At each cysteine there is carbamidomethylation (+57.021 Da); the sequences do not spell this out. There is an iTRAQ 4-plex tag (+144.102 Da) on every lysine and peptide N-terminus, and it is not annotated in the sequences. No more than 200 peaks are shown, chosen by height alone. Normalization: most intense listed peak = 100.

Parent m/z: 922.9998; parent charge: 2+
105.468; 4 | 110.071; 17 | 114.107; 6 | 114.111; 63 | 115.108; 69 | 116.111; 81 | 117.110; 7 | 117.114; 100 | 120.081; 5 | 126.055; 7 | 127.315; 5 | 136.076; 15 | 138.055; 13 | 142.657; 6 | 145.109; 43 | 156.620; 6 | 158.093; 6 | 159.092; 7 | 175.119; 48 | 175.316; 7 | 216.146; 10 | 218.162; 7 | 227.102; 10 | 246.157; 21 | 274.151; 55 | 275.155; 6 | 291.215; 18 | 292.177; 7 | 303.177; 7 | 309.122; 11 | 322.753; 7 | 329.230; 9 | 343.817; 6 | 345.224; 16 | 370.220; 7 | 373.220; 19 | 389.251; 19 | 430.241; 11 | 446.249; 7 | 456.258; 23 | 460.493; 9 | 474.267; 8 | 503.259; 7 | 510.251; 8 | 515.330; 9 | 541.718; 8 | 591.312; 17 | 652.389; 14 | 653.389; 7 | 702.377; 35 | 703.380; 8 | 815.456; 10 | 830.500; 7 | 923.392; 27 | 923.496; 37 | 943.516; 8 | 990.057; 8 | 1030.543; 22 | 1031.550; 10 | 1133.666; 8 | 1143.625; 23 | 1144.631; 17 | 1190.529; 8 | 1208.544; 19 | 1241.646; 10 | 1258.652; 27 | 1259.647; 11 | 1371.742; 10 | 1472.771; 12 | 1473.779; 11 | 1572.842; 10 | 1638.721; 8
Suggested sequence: EVTLDLSQYHAVAVR
Match confidence: confident, 99%
Modified residues: only the fixed ones
Formula: C79[13C]3H133N22[15N]O25
Theoretical neutral mass: 1843.9914 Da
Mass error: -3.4 ppm
Intensity explained: 69%
Bonds covered: 12 of 14
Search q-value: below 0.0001
Protein match: Sulfhydryl oxidase 1 (Qsox1, Q8BND5)
Species: Mus musculus
Peak annotations: 175.119: y1; 345.224: y3; 515.330: y5; 652.389: y6; 943.516: y8; 1143.625: y10; 1258.652: y11; 1371.742: y12; 1472.771: y13; 274.151: b1; 373.220: b2; 474.267: b3; 702.377: b5; 815.456: b6; 1030.543: b8; 158.093: y1-NH3; 456.258: b3-H2O; 246.157: a1; 110.071: immonium H; 136.076: immonium Y; 145.109: whole tag; 114.107: reporter ion; 114.111: reporter ion; 115.108: reporter ion; 116.111: reporter ion; 117.110: reporter ion; 117.114: reporter ion; 275.155: b1 iso1; 653.389: y6 iso1; 703.380: b5 iso1; 1031.550: b8 iso1; 1144.631: y10 iso1; 1259.647: y11 iso1; 1473.779: y13 iso1

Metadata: The sample derives from Mus musculus. The sample: material: sperm; itraq mix: Cmtm4 knockout and wild type. The enzyme used for digestion was trypsin. Analysis was carried out on Q Exactive.